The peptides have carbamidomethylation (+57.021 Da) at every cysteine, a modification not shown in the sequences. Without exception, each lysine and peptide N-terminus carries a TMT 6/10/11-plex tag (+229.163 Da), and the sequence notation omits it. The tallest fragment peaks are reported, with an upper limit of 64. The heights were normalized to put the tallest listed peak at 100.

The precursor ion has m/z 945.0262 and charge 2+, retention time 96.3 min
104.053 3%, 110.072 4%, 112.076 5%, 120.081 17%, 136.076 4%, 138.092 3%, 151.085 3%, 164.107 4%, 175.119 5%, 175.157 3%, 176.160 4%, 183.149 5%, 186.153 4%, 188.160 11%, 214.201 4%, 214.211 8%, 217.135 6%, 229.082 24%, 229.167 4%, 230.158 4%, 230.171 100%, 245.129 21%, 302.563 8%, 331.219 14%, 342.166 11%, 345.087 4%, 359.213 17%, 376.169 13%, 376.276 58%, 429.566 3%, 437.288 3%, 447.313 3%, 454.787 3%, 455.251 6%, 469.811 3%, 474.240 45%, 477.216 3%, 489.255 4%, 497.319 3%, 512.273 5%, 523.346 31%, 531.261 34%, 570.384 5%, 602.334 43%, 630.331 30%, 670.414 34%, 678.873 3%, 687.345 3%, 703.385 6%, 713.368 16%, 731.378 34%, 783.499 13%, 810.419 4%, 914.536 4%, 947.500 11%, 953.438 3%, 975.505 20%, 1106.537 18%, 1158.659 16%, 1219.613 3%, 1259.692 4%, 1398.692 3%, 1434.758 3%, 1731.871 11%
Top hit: EDGVTPFMIFFK
Confidence: 99%
Modified residues: only the fixed ones | Calculated monoisotopic mass: 1888.0210 Da | Share of listed intensity explained: 76% | Cleavages seen: 10 of 11 | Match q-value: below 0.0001 | Taxon: Mus musculus | Residues the ladder does not order: P6-F7
Interpreted peaks: {"intact tag": 230.171, "y1": 376.276, "b2": 474.240, "a4": 602.334, "y3": 670.414, "b3": 531.261, "b5": 731.378, "y2": 523.346, "b4": 630.331, "int PF": 245.129, "b7": 975.505, "b8": 1106.537, "imm F": 120.081, "b1": 359.213, "y7": 1158.659, "b5-H2O": 713.368, "a1": 331.219, "y4": 783.499, "int PFM": 376.169, "a7": 947.500, "int PF-CO": 217.135, "a5": 703.385, "b6-H2O": 810.419, "y5": 914.536, "int PFMI": 489.255, "imm M": 104.053, "int TPFM": 477.216}

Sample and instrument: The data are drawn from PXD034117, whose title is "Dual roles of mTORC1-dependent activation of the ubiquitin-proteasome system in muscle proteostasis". Species of origin: Mus musculus. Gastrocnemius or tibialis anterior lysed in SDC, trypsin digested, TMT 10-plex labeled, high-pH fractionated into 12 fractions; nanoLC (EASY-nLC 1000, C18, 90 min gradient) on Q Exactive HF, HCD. Proteins were digested with trypsin. What were the spectra measured on? Q Exactive HF.